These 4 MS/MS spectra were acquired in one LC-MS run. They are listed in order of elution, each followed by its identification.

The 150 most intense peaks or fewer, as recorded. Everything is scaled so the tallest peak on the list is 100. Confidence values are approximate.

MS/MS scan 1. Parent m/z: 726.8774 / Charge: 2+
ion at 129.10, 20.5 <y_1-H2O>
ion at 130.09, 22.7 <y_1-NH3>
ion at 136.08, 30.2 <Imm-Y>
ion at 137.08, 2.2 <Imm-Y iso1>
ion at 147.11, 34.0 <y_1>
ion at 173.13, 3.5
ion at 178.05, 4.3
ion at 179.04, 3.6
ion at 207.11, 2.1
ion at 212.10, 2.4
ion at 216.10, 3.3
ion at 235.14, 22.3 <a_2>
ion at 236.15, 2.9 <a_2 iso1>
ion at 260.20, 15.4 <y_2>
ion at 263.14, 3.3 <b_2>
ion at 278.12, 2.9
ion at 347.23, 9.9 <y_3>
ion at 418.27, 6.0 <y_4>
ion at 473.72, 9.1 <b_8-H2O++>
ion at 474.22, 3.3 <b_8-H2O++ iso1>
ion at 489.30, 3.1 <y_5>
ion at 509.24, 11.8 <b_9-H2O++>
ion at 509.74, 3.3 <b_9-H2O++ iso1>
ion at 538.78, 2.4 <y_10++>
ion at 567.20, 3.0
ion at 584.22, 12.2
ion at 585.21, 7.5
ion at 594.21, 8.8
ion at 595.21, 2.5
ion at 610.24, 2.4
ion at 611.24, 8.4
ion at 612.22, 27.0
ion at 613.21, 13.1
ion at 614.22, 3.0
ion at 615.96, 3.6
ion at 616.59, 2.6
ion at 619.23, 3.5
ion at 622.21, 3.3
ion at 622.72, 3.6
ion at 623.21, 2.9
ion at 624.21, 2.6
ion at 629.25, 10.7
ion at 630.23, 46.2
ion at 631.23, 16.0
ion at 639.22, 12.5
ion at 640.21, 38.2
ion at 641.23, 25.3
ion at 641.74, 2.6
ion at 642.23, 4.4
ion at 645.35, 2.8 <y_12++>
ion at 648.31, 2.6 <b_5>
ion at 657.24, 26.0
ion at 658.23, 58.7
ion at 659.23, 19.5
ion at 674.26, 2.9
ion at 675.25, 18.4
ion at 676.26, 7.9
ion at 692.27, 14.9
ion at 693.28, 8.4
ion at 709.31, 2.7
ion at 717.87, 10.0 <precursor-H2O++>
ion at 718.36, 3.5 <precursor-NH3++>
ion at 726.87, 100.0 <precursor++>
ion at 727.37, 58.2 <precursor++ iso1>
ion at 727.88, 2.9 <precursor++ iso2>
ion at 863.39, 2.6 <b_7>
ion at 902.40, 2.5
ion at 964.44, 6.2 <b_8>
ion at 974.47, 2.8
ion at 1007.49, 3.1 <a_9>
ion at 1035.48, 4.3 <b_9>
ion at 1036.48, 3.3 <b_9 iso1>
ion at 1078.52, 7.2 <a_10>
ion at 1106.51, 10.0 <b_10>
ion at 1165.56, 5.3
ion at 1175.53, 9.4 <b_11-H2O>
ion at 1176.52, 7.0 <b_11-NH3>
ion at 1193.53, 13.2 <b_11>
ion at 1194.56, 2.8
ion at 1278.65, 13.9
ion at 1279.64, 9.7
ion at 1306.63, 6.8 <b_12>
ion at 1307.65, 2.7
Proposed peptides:
* YVNRDNTTAASLK	0.99
Precursor error: +2.3 ppm
Backbone bonds with an ion: 10 of 12

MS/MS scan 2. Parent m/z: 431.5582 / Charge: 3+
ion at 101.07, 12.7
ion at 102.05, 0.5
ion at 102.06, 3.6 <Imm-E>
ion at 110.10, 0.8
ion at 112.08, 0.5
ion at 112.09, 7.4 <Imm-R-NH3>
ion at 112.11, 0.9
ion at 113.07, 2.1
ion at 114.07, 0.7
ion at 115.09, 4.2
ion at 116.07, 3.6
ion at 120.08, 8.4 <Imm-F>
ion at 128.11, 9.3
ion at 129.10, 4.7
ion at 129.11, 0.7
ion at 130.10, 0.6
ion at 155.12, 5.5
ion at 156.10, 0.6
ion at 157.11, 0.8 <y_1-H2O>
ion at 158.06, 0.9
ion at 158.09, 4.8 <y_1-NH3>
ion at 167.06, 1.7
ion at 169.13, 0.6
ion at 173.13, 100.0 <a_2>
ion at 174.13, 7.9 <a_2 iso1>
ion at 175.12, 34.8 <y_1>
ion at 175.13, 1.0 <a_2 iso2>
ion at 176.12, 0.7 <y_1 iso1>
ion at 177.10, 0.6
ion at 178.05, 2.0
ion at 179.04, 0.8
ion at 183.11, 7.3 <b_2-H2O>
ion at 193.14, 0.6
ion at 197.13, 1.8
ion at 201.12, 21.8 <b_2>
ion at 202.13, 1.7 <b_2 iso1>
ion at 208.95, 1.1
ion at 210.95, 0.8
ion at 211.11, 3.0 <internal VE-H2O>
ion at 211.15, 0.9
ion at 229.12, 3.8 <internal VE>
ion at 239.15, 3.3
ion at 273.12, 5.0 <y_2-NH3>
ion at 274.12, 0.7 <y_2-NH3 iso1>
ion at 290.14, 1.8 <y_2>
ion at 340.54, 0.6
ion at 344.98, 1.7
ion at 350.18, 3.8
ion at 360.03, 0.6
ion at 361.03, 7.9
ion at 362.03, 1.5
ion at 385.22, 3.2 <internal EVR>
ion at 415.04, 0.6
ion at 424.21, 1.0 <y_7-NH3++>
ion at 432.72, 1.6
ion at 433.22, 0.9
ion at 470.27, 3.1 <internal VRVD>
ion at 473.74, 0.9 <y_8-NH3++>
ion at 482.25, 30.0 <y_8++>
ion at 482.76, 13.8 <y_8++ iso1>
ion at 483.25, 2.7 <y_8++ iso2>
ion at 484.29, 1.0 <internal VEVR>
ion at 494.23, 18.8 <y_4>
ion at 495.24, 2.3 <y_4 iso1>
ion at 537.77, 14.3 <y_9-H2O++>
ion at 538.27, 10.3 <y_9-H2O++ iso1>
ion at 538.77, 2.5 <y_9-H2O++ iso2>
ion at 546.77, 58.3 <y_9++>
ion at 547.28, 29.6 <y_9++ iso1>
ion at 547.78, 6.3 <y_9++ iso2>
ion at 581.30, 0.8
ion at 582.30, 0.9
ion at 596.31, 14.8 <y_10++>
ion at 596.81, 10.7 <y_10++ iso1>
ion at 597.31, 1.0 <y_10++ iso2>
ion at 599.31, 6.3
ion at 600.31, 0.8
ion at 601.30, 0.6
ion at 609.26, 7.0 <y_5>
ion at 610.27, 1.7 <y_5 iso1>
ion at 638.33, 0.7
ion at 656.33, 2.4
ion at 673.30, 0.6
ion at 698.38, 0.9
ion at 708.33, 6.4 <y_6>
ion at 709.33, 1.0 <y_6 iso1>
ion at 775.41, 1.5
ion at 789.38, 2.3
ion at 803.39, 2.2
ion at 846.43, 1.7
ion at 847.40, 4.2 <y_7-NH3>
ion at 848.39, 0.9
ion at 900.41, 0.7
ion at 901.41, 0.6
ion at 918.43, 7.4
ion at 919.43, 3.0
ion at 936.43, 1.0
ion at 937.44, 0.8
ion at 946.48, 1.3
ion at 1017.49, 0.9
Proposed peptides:
* TVEVRVDGFDR	0.99
Precursor error: +0.5 ppm
Backbone bonds with an ion: 8 of 10

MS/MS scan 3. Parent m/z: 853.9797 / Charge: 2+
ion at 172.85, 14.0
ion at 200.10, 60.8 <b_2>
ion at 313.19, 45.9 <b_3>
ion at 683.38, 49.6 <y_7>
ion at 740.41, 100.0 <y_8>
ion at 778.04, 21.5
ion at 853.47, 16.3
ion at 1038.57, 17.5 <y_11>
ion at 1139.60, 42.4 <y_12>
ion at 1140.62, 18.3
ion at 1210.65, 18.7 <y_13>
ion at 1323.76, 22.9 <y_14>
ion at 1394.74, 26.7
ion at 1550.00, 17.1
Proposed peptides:
* AQIALATNALGPGSPVAR	0.90
Precursor error: -1.6 ppm
Backbone bonds with an ion: 8 of 17

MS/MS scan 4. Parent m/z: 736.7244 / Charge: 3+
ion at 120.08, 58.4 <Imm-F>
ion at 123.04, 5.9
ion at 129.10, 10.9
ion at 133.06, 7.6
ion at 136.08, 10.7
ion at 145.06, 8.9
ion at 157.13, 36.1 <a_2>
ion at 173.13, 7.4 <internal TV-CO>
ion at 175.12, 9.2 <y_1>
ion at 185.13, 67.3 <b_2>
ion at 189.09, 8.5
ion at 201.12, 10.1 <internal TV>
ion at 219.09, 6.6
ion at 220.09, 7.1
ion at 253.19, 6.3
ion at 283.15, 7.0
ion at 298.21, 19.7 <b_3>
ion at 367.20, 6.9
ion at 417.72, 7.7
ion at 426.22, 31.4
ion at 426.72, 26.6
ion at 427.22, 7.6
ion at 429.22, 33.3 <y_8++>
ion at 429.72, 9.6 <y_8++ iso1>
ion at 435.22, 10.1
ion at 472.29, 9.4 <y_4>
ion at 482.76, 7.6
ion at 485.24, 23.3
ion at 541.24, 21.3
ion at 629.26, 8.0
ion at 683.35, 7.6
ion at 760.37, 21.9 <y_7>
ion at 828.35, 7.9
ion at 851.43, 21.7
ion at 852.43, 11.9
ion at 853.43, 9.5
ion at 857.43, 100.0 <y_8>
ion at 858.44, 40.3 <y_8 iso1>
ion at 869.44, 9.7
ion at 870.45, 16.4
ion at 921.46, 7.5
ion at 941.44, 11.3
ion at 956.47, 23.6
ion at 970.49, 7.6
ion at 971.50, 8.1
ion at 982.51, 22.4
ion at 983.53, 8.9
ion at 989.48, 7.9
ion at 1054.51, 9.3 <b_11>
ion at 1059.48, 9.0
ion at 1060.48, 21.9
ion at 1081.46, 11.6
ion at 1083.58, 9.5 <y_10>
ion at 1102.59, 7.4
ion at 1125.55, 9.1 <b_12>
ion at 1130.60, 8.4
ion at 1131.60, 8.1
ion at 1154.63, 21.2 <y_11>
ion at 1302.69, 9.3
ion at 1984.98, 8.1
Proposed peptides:
* IAIAGADASHFAILPGC[Carbamidomethyl]APTVR	0.90
Precursor error: -0.3 ppm
Backbone bonds with an ion: 8 of 21

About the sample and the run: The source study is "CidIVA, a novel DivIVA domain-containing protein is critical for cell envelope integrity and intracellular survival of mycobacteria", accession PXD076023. The study examines the function of DivIVA-domain proteins of Mycobacterium smegmatis, here the interaction partners of Msm5083 in lipid biogenesis. Anti-FLAG immunoprecipitates from a strain expressing 3XFLAG-tagged Msm5083 and from a control strain carrying the empty 3XFLAG vector, both grown 12 h, were compared in four biological replicates each. FLAG immunoprecipitation from cell lysates; reduction with TCEP, alkylation with iodoacetamide, trypsin digestion 16 h at 37 °C, C18 cleanup; LC-MS/MS on Orbitrap, Proteome Discoverer results. Conditions of this sample: organism: Mycobacterium smegmatis; material: cell lysate immunoprecipitate; treatment: anti-FLAG pull-down; time: 12 h growth. The digestion used trypsin. Data were collected with HCD fragmentation on orbitrap.